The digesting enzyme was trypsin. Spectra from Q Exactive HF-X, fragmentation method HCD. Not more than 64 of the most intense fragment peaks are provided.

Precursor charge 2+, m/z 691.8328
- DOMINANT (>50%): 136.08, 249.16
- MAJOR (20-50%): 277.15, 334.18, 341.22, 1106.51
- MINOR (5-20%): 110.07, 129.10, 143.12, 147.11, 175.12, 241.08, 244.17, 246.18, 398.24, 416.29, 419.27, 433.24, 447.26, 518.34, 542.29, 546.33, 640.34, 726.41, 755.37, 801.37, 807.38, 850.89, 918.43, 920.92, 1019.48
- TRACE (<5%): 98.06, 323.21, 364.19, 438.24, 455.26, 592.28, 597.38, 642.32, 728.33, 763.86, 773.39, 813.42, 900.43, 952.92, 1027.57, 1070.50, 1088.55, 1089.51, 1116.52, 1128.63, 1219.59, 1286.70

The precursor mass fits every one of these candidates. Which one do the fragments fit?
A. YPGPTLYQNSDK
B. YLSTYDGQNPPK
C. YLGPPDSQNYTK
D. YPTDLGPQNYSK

Answer B: YLSTYDGQNPPK. Matched b and y ions stand at 2 for A, 12 for B, 5 for C and 2 for D.

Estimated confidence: high, 99%
Peak assignments: y1-18 (129.10), imm(Y) (136.08), y1 (147.11), y2 (244.17), a2 (249.16), b2 (277.15), y3-18 (323.21), y3 (341.22), b3 (364.19), y4-17 (438.24), y4 (455.26), y6 (640.34), y7 (755.37), y8 (918.43), y9 (1019.48), y10 (1106.51), y11 (1219.59)
Another precursor seems to contribute: NQRPSSMVSETSTAGTTSTLEAKPGPK, charge 4, m/z 691.35; its peaks: y4 (398.24), y7 (726.41), b7 (801.37), b8 (900.43), y11 (1128.63), y13 (1286.70)